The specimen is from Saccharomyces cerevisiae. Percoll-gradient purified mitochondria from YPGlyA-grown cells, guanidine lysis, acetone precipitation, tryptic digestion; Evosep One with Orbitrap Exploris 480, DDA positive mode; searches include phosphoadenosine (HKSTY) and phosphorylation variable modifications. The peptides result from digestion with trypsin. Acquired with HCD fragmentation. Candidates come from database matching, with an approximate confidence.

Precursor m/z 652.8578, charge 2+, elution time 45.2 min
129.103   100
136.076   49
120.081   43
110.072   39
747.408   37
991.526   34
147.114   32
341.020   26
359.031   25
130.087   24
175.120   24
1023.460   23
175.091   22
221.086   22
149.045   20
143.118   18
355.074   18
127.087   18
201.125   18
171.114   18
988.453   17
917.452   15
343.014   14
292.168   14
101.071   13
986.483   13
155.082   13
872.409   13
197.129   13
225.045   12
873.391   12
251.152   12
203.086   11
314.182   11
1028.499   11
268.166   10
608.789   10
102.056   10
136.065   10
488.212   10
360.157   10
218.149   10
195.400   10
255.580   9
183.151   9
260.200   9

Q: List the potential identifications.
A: {"KGQPFPFDQLK": 0.99}

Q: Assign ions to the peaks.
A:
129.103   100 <y1-H2O+>
136.076   49 <none>
120.081   43 <Imm-F>
110.072   39 <none>
747.408   37 <y6+>
991.526   34 <y8+>
147.114   32 <y1+>
341.020   26 <none>
359.031   25 <none>
130.087   24 <y1-NH3+>
175.120   24 <none>
1023.460   23 <none>
175.091   22 <none>
221.086   22 <none>
149.045   20 <none>
143.118   18 <none>
355.074   18 <none>
127.087   18 <none>
201.125   18 <none>
171.114   18 <none>
988.453   17 <none>
917.452   15 <b8+>
343.014   14 <none>
292.168   14 <none>
101.071   13 <Imm-Q>
986.483   13 <none>
155.082   13 <none>
872.409   13 <none>
197.129   13 <none>
225.045   12 <none>
873.391   12 <none>
251.152   12 <none>
203.086   11 <none>
314.182   11 <b3+>
1028.499   11 <b9-NH3+>
268.166   10 <none>
608.789   10 <none>
102.056   10 <none>
136.065   10 <none>
488.212   10 <PFDQ internal>
360.157   10 <PFD internal>
218.149   10 <none>
195.400   10 <none>
255.580   9 <none>
183.151   9 <none>
260.200   9 <y2+>

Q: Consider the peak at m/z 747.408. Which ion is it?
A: mz=747.408; ion=y6+; description=the last 6 residues (PFDQLK), charge 1+

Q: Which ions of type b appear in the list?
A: b3 and b8.